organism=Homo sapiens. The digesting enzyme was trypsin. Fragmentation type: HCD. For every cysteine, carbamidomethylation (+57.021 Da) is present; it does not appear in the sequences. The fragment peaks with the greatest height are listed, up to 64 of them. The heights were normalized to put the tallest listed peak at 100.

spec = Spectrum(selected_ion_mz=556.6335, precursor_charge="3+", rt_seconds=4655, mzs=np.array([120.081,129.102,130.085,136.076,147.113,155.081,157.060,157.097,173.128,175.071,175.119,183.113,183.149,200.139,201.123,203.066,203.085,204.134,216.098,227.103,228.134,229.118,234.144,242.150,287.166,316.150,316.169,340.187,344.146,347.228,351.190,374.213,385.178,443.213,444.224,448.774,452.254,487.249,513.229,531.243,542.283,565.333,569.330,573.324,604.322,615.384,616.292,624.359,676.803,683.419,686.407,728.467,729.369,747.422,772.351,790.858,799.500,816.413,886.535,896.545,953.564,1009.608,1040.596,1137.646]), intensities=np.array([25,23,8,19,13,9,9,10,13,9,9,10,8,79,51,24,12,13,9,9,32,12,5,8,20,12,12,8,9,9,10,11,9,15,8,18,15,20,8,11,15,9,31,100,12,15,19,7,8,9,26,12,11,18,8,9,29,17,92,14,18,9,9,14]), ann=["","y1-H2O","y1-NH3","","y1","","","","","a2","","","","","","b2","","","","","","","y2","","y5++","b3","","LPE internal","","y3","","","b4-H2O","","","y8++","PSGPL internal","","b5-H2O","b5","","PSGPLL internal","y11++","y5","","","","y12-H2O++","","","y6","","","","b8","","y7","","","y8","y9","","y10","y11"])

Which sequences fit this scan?
SDISQPSGPLLPELSK, probability 0.99

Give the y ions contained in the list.
y1, y2, y3, y5, y6, y7, y8, y9, y10 and y11.

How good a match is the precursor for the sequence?
Referenced to the computed m/z of 556.6332, the error is +0.5 ppm.